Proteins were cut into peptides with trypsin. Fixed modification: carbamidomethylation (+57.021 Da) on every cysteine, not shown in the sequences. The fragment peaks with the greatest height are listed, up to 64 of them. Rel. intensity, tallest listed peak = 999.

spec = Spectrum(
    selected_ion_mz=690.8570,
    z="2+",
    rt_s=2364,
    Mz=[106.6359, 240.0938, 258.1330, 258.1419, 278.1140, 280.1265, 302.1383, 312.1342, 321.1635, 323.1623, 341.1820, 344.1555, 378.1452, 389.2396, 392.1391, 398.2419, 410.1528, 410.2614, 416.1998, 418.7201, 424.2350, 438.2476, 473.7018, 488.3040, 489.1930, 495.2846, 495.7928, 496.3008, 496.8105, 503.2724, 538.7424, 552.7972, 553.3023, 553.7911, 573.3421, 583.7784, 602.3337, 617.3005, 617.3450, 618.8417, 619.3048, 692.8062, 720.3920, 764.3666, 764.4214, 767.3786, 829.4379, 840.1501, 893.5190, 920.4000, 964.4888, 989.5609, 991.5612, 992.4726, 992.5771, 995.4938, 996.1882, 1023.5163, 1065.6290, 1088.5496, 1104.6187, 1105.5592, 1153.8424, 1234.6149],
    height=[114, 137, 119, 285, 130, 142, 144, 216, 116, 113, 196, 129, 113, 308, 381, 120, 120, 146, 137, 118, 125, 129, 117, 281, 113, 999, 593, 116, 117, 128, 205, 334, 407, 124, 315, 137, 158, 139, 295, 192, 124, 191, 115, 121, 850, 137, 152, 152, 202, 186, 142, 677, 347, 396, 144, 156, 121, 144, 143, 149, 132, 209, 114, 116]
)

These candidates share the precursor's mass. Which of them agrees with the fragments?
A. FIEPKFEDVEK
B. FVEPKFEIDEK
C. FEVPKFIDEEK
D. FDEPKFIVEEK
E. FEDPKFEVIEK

E. Series b and y, matched ions: 3 for A, 3 for B, 4 for C, 10 for D and 14 for E.

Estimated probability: 0.99
Matched peaks: y2-H2O (258.14); DPK internal (341.18); y3 (389.24); b3 (392.14); y7-NH3^2+ (438.25); y4 (488.30); b4 (489.19); y8^2+ (495.28); y9^2+ (552.80); y9^2+ 13C (553.30); b5 (617.30); y5 (617.35); b6 (764.37); y6 (764.42); y8 (989.56); b8 (992.47); b9-NH3 (1088.55); b9 (1105.56); b10 (1234.61)